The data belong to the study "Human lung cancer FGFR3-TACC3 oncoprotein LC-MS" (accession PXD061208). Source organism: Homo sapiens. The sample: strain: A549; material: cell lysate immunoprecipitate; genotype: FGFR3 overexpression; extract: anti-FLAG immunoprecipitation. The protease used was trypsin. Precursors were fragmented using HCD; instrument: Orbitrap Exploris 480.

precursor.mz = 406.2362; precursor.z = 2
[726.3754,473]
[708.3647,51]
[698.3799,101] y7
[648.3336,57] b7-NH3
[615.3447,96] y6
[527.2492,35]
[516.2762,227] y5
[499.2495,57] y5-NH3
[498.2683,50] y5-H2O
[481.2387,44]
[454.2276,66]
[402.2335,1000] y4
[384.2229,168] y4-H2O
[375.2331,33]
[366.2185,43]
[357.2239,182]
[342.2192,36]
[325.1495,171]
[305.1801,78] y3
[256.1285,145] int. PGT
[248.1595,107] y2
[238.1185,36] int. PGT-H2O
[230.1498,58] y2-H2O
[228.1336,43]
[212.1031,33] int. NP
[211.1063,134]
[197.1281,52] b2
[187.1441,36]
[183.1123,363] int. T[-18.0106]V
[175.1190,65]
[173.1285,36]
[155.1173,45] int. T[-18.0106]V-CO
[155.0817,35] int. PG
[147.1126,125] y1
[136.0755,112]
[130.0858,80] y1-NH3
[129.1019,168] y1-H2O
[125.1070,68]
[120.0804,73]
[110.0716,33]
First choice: LT[-18.0106]VNPGTK
Confidence: 90%
Next best: n/a
Modified residues: dehydration on T2 | Molecular formula: C36H62N10O11 | Bond coverage: 7 of 7 | Protein match: Poly [ADP-ribose] polymerase 1 (PARP1, P09874) | Organism: Homo sapiens | Observed mass: 810.458 Da | Order not fixed by the main ion series: none